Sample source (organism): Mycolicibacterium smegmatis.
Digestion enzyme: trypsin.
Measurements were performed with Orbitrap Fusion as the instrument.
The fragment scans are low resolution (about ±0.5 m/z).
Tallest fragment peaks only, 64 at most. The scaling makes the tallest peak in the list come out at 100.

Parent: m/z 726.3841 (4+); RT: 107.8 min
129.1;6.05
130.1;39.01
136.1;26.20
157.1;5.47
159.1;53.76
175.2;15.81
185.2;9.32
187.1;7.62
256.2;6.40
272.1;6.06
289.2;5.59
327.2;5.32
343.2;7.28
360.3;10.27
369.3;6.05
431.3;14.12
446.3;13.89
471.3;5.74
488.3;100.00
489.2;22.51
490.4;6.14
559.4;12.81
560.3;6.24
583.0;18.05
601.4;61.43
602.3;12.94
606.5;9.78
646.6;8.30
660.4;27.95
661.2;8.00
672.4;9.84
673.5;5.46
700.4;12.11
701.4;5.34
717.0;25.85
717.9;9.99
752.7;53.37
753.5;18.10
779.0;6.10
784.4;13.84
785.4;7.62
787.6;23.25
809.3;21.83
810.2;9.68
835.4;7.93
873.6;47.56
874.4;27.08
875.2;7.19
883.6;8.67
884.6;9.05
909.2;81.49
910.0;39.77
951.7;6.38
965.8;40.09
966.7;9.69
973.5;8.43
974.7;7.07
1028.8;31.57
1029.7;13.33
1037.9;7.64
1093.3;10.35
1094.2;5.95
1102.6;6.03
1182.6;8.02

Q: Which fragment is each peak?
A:
157.1,y(1)-18
159.1,Imm-W
175.2,y(1)
256.2,b(2)
272.1,y(2)-17
289.2,y(2)
343.2,y(3)-17
360.3,y(3)
431.3,y(4)
471.3,y(5)-17
488.3,y(5)
489.2,y(5) M+1
583.0,b(15)(3+) or b(10)-18(2+)
601.4,y(6)
602.3,y(6) M+1
606.5,b(16)(3+)
660.4,b(11)(2+)
700.4,y(7)
701.4,y(7) M+1
717.0,b(12)(2+)
752.7,b(13)(2+)
784.4,b(6)
785.4,b(6) M+1
787.6,y(8)
809.3,b(14)(2+)
873.6,b(15)(2+)
909.2,b(16)(2+)
965.8,b(17)(2+)
973.5,y(9)
1093.3,b(19)-18(2+)
1182.6,b(10)

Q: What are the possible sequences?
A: VREHFDVPAMHLALEAIWSVLGAANR (near certain, 99%)